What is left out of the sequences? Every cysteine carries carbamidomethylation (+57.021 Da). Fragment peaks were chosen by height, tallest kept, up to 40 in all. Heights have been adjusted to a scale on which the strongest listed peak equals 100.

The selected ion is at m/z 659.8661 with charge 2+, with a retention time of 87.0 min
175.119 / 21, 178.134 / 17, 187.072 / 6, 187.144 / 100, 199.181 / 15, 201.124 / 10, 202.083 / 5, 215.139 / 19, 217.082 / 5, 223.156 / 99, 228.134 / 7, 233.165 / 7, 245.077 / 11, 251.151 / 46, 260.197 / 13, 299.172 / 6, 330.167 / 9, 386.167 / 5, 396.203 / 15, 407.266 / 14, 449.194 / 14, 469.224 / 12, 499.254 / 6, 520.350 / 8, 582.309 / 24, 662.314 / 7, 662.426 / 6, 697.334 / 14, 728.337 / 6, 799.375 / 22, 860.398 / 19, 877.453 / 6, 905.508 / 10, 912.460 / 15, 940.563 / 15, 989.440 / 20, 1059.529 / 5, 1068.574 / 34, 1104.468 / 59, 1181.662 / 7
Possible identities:
1. HIYGADAALFLK [0.99]
Molecular formula: C63H95N15O16 | Monoisotopic mass: 1317.7081 Da | Mass error: +7.2 ppm | Explained intensity: 42% | Bonds covered: 8 of 11 | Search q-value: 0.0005 | Neutral mass: 1317.718 Da | Residues the ladder does not order: G4-D6, L11-K12
Peaks accounted for: y2 +LK at 260.197, y3 +F at 407.266, y4 +L at 520.350, y6 +AA at 662.426, y9 +GAD at 905.508, y10 +Y at 1068.574, y11 +I at 1181.662, b2 +HI at 251.151, b7 at 728.337, b8 +A at 799.375, b9 +L at 912.460, b10 +F at 1059.529, b3-18 at 396.203, a2 at 223.156, internal AD at 187.072

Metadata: Digestion enzyme: trypsin. What were the spectra measured on? Q Exactive.